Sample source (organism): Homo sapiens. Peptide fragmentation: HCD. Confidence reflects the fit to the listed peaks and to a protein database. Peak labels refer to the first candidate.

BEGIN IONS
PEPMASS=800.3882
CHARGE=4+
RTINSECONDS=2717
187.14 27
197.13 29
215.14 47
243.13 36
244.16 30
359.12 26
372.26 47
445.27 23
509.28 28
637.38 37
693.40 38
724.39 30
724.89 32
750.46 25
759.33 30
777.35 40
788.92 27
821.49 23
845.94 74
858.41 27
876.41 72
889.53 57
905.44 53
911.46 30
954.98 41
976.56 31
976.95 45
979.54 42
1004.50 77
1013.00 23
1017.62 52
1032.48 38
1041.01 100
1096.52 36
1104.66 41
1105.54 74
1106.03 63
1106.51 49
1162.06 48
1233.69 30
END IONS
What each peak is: none made
Proposed peptide: no reliable match